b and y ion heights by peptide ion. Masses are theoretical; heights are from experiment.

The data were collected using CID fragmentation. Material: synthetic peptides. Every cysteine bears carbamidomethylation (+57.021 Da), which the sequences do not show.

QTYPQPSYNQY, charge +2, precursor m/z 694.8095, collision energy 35
230.114 4 b2
310.140 10 y2
393.177 12 b3
424.183 13 y3
490.230 3 b4
587.246 50 y4
618.288 88 b5
674.278 5 y5
715.341 2 b6
771.331 100 y6
802.373 8 b7
965.436 23 b8
996.442 25 y8
1079.479 7 b9
1207.538 7 b10

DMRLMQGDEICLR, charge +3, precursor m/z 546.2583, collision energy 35
175.119 9 y1
224.620 13 y3++
247.075 7 b2
258.634 1 b4++
281.163 8 y4++
288.203 15 y2
324.154 6 b5++
345.684 5 y5++
388.183 34 b6++
403.176 15 b3
416.694 15 b7++
431.708 20 y7++
448.234 100 y3
474.207 39 b8++
495.737 28 y8++
516.260 14 b4
538.729 48 b9++
561.318 62 y4
595.271 47 b10++
617.800 4 y10++
647.300 26 b5
675.286 15 b11++
690.360 31 y5
695.850 25 y11++
731.828 13 b12++
761.370 13 y12++
775.359 22 b6
805.387 9 y6
832.380 8 b7
862.409 31 y7
947.407 6 b8
990.467 2 y8
1076.450 17 b9
1189.534 2 b10

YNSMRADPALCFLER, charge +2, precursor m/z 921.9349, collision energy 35
652.287 2 b5
724.345 2 y5
739.866 2 y12++
837.429 2 y6
838.351 88 b7
840.403 2 y14++
1005.519 100 y8
1006.441 29 b9
1119.525 3 b10
1120.546 3 y9
1191.583 3 y10
1279.556 1 b11
1668.751 4 b14

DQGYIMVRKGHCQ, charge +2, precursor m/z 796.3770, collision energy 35
244.093 3 b2
301.114 7 b3
307.107 5 y2
444.166 5 y3
464.178 4 b4
501.187 8 y4
508.250 3 y8++
564.792 4 y9++
577.262 6 b5
629.282 10 y5
643.327 11 b11++
646.324 7 y10++
674.834 26 y11++
708.302 3 b6
723.342 30 b12++
738.864 100 y12++
785.384 15 y6

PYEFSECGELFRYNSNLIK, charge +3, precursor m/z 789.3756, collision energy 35
261.123 5 b2
390.166 6 b3
504.285 1 y8++
537.234 4 b4
577.819 2 y9++
624.266 2 b5
634.362 4 y10++
698.883 2 y11++
727.394 7 y12++
753.309 2 b6
758.332 3 b12++
807.409 12 y13++
851.462 1 y7
871.930 11 y14++
913.340 1 b7
915.446 35 y15++
940.401 1 b15++
988.980 59 y16++
997.423 4 b16++
1053.965 100 b17++
1099.404 2 b9
1110.507 3 b18++
1135.033 29 y18++

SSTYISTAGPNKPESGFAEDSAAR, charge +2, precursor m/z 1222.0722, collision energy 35
404.225 34 y4
439.182 3 b4
519.252 12 y5
552.266 3 b5
604.301 2 b12++
639.298 2 b6
648.295 4 y6
719.332 10 y7
740.346 1 b7
788.374 5 y15++
789.376 2 b16++
811.383 2 b8
816.884 8 y16++
852.403 9 y17++
866.400 6 y8
868.405 3 b9
902.927 6 y18++
923.422 12 y9
946.443 25 y19++
962.950 2 b19++
1002.985 14 y20++
1010.454 34 y10
1063.979 1 b21++
1084.516 11 y21++
1139.496 4 y11
1178.556 2 y23++
1207.595 12 b12
1236.549 100 y12
1304.648 2 b13
1364.644 10 y13
1433.691 8 b14
1478.687 2 y14
1520.723 1 b15
1575.740 32 y15
1577.744 19 b16
1632.761 44 y16
1703.798 14 y17
1804.846 4 y18
1891.878 10 y19
1924.892 2 b19

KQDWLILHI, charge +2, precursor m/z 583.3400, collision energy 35
269.161 24 y2
372.188 7 b3
382.245 17 y3
397.750 3 y6++
495.329 22 y4
517.793 100 b8++
519.293 5 y8++
558.267 5 b4
608.413 5 y5
671.351 5 b5
784.435 17 b6
794.492 15 y6
897.519 47 b7
909.519 17 y7
1034.578 5 b8
1037.578 25 y8

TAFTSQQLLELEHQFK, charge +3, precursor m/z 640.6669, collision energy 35
320.160 2 b3
706.880 5 y11++
750.396 16 y12++
801.425 70 y6
874.454 100 y14++
909.973 7 y15++